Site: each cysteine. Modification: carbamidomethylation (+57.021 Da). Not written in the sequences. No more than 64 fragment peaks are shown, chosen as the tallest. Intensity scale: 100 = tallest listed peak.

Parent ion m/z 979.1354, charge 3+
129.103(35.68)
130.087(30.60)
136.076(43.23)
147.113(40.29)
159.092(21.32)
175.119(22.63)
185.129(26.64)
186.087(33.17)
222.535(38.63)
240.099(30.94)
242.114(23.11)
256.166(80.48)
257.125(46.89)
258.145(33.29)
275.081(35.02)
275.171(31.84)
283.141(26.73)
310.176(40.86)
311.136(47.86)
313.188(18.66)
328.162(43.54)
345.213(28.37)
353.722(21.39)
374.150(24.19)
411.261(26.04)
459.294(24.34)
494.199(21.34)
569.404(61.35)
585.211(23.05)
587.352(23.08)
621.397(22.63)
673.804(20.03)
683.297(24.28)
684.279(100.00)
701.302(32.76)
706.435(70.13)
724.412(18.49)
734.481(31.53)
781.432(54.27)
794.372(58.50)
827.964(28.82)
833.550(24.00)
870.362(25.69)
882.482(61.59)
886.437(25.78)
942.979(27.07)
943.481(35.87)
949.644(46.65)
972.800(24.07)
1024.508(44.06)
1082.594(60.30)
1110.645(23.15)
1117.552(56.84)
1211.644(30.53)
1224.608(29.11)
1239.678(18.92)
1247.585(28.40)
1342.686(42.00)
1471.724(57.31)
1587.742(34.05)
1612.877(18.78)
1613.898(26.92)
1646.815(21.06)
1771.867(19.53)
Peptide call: QGAACNVWYLNSVEMESLTGHQAIQK picked at isotope +1
Match probability: 0.90
Modified residues: only the fixed ones; Protein match: Tensin-3 (TNS3, Q68CZ2); Taxon: Homo sapiens; Neutral mass: 2934.384 Da (M+1 peak); Order not shown by the fragments: Q1-G2, C5-V7, N11-V13, S17-L18, A23-I24
Fragment assignments:
129.103(35.68) = y1-H2O
130.087(30.60) = y1-NH3
136.076(43.23) = immonium Y
147.113(40.29) = y1
159.092(21.32) = immonium W
175.119(22.63) = ?
185.129(26.64) = int. AI
186.087(33.17) = b2
222.535(38.63) = ?
240.099(30.94) = b3-NH3
242.114(23.11) = ?
256.166(80.48) = ?
257.125(46.89) = b3
258.145(33.29) = y2-NH3
275.081(35.02) = int. CN
275.171(31.84) = y2
283.141(26.73) = ?
310.176(40.86) = ?
311.136(47.86) = b4-NH3
313.188(18.66) = int. QAI
328.162(43.54) = b4
345.213(28.37) = ?
353.722(21.39) = ?
374.150(24.19) = int. CNV
411.261(26.04) = ?
459.294(24.34) = y4
494.199(21.34) = ?
569.404(61.35) = ?
585.211(23.05) = b6-NH3
587.352(23.08) = y5
621.397(22.63) = ?
673.804(20.03) = ?
683.297(24.28) = b7-H2O
684.279(100.00) = b7-NH3
701.302(32.76) = b7
706.435(70.13) = ?
724.412(18.49) = y6
734.481(31.53) = ?
781.432(54.27) = y7
794.372(58.50) = ?
827.964(28.82) = ?
833.550(24.00) = ?
870.362(25.69) = b8-NH3
882.482(61.59) = y8
886.437(25.78) = y16(2+)
942.979(27.07) = y17(2+)
943.481(35.87) = y17(2+) isotope
949.644(46.65) = ?
972.800(24.07) = parent-H2O(3+)
1024.508(44.06) = y18(2+)
1082.594(60.30) = y10
1110.645(23.15) = ?
1117.552(56.84) = y19(2+)
1211.644(30.53) = y11
1224.608(29.11) = ?
1239.678(18.92) = ?
1247.585(28.40) = ?
1342.686(42.00) = y12
1471.724(57.31) = y13
1587.742(34.05) = ?
1612.877(18.78) = ?
1613.898(26.92) = ?
1646.815(21.06) = ?
1771.867(19.53) = y16

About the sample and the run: Organism: Homo sapiens. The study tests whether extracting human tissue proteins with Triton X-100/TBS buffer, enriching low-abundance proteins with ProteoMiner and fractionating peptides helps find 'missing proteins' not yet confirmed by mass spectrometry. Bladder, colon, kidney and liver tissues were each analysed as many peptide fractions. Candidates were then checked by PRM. The sample: material: bladder tissue; method: LC-MS/MS, Q Exactive HF. Digestion: trypsin. Frag. method: HCD.